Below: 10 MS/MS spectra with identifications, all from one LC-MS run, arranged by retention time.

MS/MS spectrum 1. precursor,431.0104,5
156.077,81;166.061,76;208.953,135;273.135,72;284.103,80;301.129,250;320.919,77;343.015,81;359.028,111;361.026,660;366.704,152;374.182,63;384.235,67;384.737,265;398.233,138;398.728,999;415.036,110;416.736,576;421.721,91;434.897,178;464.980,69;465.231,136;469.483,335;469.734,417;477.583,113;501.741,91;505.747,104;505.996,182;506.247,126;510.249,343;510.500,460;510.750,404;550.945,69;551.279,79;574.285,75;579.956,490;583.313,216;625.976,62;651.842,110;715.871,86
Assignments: 434.897 (y12^3), 477.583 (y14^3), 550.945 (y16^3), 551.279 (y16^3+i), 579.956 (y17^3), 583.313 (y11^2), 651.842 (y12^2), 715.871 (y14^2)
Peptide matches: {"(+42.01)-AYHSGYGAHGSKHRARAAPD": "highly likely"}
PTMs: acetylation on the N-terminus; Protein: Protein YIF1A (YIF1A, O95070); Observed mass: 2150.016 Da

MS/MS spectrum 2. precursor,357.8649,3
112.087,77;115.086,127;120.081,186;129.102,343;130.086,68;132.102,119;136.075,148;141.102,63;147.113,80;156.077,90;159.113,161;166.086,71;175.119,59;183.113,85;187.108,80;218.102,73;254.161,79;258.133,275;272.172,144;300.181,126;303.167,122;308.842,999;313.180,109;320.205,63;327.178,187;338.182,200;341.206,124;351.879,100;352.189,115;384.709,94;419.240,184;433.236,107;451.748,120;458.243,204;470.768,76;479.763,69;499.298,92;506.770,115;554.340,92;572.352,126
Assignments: 112.087 (imm. R-NH3), 120.081 (imm. F), 166.086 (y1), 254.161 (b2), 327.178 (b6^2), 352.189 (precursor-NH3^3), 419.240 (y3), 458.243 (y8^2)
Peptide matches: {"RPGRGEPRF": "almost certain"}
PTMs: none; Observed mass: 1070.573 Da

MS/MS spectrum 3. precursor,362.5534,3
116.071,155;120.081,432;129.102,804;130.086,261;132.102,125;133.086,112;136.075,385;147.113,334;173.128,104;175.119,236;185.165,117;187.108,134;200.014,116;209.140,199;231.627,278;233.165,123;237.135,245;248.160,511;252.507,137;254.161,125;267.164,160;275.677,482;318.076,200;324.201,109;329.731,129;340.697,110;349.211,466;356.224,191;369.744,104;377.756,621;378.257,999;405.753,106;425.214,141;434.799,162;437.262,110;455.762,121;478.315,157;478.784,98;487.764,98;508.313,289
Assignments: 116.071 (y2-NH3^2), 120.081 (imm. F), 129.102 (y1-H2O), 130.086 (y1-NH3), 147.113 (y1), 209.140 (a2), 231.627 (b4-NH3^2), 237.135 (b2), 248.160 (y2), 508.313 (y4)
Peptide matches: {"HVKNVFITK": "almost certain"}
PTMs: none; Protein: Bis(5'-adenosyl)-triphosphatase ENPP4 (ENPP4, Q9Y6X5); Observed mass: 1084.638 Da

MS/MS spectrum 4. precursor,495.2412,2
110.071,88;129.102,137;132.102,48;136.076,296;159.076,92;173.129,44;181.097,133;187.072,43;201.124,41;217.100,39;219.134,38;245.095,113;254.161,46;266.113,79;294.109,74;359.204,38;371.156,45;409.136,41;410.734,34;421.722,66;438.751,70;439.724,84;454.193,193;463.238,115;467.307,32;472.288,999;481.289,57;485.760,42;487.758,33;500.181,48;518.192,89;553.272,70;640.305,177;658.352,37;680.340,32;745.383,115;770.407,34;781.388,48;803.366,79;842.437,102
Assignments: 132.102 (y1), 159.076 (int SA), 181.097 (b2-CH4SO), 187.072 (int AD), 201.124 (y2-H2O), 217.100 (a2), 219.134 (y2), 245.095 (b2), 254.161 (int PR), 371.156 (int PSAD), 421.722 (y8^2), 454.193 (b5-CH4SO), 463.238 (precursor-CH4SO^2), 472.288 (y4), 500.181 (b5-H2O), 518.192 (b5), 658.352 (y6), 745.383 (y7), 842.437 (y8)
Peptide matches: {"M(+15.99)PSADPRSL": "almost certain"}
PTMs: oxidation on M1; Protein: RING finger protein 214 (RNF214, Q8ND24); Observed mass: 988.468 Da

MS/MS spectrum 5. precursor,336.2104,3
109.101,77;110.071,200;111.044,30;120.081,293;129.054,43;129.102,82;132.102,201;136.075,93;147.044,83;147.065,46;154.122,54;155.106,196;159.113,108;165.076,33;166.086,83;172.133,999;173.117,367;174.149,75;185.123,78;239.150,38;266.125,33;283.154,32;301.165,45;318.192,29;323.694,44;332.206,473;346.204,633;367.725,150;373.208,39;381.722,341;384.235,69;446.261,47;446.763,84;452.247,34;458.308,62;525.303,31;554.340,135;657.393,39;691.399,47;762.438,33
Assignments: 110.071 (imm. H), 120.081 (b2-NH3^2), 132.102 (y1), 239.150 (b2-NH3), 266.125 (int GHA), 346.204 (b6^2), 373.208 (b7-NH3^2), 381.722 (b7^2), 384.235 (b3), 554.340 (b5), 691.399 (b6), 762.438 (b7)
Peptide matches: {"VRQLGHALL": "almost certain"}
PTMs: none; Protein: Integrin beta-7 (ITGB7, P26010); Observed mass: 1005.609 Da

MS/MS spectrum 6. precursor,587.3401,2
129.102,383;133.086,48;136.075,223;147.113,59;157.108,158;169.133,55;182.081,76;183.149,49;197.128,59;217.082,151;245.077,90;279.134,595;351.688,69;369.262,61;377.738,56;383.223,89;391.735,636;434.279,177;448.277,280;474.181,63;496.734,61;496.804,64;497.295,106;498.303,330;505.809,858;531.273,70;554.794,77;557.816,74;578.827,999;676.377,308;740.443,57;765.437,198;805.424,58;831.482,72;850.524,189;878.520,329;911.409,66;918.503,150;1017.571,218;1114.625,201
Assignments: 136.075 (imm. Y), 182.081 (y1), 279.134 (y2), 369.262 (b3), 383.223 (b6-NH3^2), 391.735 (b6^2), 448.277 (b7^2), 496.804 (b8^2), 498.303 (b4), 578.827 (precursor-NH3^2), 676.377 (y5), 765.437 (b6-NH3), 805.424 (y6), 878.520 (b7-NH3), 918.503 (y7), 1017.571 (y8)
Peptide matches: {"RVIEQRIPY": "almost certain"}
PTMs: none; Protein: Death domain-associated protein 6 (DAXX, Q9UER7); Observed mass: 1172.666 Da

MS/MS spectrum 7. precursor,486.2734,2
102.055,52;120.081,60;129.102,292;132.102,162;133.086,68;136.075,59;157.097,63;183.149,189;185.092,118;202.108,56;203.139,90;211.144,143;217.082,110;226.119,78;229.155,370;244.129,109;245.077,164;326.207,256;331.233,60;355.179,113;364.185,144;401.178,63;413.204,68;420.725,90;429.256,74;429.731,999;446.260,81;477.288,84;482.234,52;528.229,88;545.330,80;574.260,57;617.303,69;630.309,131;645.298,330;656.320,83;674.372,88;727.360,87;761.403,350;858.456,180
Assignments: 102.055 (imm. E), 132.102 (y1), 157.097 (int PS-CO), 183.149 (a2), 185.092 (int PS), 203.139 (y2), 211.144 (b2), 217.082 (int SE), 244.129 (int DK), 331.233 (y3), 413.204 (int PSEV), 420.725 (b8^2), 429.731 (y8^2), 446.260 (y4), 528.229 (int PSEVD), 545.330 (y5), 656.320 (int PSEVDK), 674.372 (y6), 761.403 (y7), 858.456 (y8)
Peptide matches: {"LPSEVDKAL": "almost certain"}
PTMs: none; Protein: 116 kDa U5 small nuclear ribonucleoprotein component (EFTUD2, Q15029); Observed mass: 970.532 Da

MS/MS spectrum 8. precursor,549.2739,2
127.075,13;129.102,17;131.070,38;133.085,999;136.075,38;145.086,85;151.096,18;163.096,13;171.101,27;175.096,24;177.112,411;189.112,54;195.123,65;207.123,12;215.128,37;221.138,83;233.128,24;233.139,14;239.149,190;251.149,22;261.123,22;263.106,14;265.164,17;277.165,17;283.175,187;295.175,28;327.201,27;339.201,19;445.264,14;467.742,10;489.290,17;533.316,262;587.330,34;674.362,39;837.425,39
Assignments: 136.075 (imm. Y), 233.128 (a2), 261.123 (b2), 467.742 (y8^2), 587.330 (y5), 674.362 (y6), 837.425 (y7)
Peptide matches: {"YPYSPPAFR": "highly likely"}
PTMs: none; Protein: Ubiquitin-conjugating enzyme E2 R1 (CDC34, P49427); Observed mass: 1096.533 Da

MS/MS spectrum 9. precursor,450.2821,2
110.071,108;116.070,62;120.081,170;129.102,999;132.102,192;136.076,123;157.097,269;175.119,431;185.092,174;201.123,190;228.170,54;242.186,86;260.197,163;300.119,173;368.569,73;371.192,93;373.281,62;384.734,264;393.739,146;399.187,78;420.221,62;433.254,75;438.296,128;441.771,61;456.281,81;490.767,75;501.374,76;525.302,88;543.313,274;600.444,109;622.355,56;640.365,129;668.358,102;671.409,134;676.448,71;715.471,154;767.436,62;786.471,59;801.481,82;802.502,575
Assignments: 132.102 (y1), 157.097 (a2), 185.092 (b2), 242.186 (y2-H2O), 260.197 (y2), 300.119 (b3), 371.192 (a4), 373.281 (y3), 384.734 (b7^2), 399.187 (b4), 441.771 (precursor-NH3^2), 456.281 (int DVKL), 501.374 (y4), 600.444 (y5), 622.355 (b6-H2O), 640.365 (b6), 715.471 (y6), 802.502 (y7)
Peptide matches: {"PSDVKLKL": "almost certain"}
PTMs: none; Protein: Helicase MOV-10 (MOV10, Q9HCE1); Observed mass: 898.550 Da

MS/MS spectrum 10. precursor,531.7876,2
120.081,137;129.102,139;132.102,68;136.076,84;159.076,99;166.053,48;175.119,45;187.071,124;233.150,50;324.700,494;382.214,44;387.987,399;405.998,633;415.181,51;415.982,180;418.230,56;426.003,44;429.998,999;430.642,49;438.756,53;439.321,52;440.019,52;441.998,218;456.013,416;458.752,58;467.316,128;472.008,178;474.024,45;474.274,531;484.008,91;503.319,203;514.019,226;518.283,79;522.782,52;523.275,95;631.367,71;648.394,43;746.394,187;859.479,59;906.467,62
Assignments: 120.081 (imm. F), 159.076 (a2), 175.119 (y1), 187.071 (b2), 324.700 (y5^2), 382.214 (y6^2), 415.181 (b4), 438.756 (y7^2), 474.274 (y8^2), 518.283 (y4-NH3), 522.782 (precursor-H2O^2), 523.275 (precursor-NH3^2), 631.367 (y5-NH3), 648.394 (y5), 746.394 (y6-NH3), 859.479 (y7-NH3)
Peptide matches: {"DALDLFRGR": "almost certain"}
PTMs: none; Protein: DNA primase large subunit (PRIM2, P49643); Observed mass: 1061.561 Da

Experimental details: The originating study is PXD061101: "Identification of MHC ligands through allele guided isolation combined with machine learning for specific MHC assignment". Organism(s): Homo sapiens. Sample details: strain: LP-1; material: cell line MHC class I immunopeptides; extract: 35% acetonitrile C18 elution. The spectra come from peptides that were not subjected to protease digestion. Note that the data were acquired on Q Exactive with HCD fragmentation.